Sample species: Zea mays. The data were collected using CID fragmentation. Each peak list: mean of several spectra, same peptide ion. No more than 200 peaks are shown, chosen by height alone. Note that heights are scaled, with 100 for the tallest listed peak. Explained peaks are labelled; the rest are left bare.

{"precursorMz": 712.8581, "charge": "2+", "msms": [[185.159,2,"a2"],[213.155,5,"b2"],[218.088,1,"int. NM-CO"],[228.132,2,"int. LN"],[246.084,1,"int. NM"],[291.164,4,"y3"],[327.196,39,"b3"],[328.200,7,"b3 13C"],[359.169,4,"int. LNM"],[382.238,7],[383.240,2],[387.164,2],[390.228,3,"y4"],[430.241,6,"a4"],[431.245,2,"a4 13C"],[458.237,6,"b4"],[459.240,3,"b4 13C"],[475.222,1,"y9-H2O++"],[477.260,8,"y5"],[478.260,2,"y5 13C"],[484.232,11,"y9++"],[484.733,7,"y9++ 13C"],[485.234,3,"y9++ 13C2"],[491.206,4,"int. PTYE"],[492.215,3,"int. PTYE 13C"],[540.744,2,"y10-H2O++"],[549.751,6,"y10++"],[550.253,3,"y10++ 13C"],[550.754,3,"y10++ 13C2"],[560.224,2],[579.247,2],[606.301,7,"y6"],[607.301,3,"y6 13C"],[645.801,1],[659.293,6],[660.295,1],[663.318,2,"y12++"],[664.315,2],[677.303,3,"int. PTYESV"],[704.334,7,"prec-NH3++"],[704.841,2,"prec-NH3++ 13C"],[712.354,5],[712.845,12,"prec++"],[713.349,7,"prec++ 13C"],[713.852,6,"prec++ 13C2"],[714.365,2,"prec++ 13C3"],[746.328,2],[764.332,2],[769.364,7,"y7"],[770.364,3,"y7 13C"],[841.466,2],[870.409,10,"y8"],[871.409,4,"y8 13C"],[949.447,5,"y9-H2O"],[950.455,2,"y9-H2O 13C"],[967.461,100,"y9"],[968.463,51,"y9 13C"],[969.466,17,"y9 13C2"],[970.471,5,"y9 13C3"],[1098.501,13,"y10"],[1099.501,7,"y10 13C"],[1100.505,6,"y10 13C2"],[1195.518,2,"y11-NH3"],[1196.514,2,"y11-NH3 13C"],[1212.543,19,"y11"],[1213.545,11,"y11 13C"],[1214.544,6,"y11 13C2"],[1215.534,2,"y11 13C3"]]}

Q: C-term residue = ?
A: It is lysine (K).

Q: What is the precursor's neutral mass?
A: 1423.702 Da = 2 × (m/z − 1.00728).

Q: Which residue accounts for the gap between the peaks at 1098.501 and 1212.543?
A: Observed 114.042, residue mass 114.043, matched to asparagine (N).

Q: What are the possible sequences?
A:
* VLNMPTYESVSGK 0.99

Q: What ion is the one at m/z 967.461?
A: Ion: y9. m/z: 967.461. Corresponds to the last 9 residues (PTYESVSGK), charge 1+.

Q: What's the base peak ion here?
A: What appears at m/z 967.461 is y9, namely the last 9 residues (PTYESVSGK), charge 1+.